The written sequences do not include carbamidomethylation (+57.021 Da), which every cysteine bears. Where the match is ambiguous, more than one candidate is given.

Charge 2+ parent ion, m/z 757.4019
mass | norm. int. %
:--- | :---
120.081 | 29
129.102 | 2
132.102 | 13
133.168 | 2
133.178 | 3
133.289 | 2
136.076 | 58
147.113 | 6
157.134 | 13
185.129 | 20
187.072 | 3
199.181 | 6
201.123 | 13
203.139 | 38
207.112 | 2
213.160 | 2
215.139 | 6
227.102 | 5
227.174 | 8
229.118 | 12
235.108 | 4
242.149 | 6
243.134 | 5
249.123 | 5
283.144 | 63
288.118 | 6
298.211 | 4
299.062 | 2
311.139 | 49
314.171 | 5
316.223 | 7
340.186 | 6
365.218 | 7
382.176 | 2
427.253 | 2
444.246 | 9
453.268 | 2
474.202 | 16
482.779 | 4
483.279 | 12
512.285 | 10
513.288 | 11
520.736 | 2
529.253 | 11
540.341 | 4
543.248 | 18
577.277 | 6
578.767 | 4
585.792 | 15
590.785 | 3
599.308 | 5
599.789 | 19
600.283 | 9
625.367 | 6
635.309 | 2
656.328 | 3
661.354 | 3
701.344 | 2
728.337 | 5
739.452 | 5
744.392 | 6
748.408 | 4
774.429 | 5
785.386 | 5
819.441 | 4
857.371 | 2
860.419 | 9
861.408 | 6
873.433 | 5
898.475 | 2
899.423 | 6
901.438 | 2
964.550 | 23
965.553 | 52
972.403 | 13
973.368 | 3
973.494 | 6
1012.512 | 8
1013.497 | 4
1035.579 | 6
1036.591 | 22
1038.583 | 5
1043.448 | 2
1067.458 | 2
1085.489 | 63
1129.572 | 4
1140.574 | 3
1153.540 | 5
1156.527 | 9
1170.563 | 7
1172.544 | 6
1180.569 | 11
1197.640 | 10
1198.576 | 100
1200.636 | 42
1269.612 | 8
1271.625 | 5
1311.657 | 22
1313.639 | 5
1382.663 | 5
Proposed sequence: GELSGHFEDLLLAI
Confidence: high, 99%
Formula: C69H108N16O22 | Calculated monoisotopic mass: 1512.7824 Da | Precursor mass error: +4.5 ppm | Bonds covered: 8 of 13 | From protein: Annexin A3 (ANXA3, P12429) | Position in protein: 230-243 | Residues the ladder does not order: G1-E2, L3-F7
Marked peaks:
| m/z | ion |
|---|---|
| 1198.576 | b11 |
| 1085.489 | b10 |
| 203.139 | y2 |
| 120.081 | immonium F |
| 1311.657 | b12 |
| 185.129 | y2-H2O |
| 599.789 | b11(2+) |
| 543.248 | b10(2+) |
| 972.403 | b9 |
| 132.102 | y1 |
| 1180.569 | b11-H2O |
| 316.223 | y3 |
| 728.337 | b7 |
| 298.211 | y3-H2O |
| 656.328 | b12(2+) |
| 590.785 | b11-H2O(2+) |
| 187.072 | b2 |
| 857.371 | b8 |

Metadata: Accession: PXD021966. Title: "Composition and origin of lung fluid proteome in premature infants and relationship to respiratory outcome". Species sampled: Homo sapiens. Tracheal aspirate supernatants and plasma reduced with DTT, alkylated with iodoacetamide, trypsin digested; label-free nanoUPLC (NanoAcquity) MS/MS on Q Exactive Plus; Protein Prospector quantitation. The sample: material: tracheal aspirate; clinical group: intubated premature infant with lung injury. Protease: trypsin. Note that fragmentation was by HCD.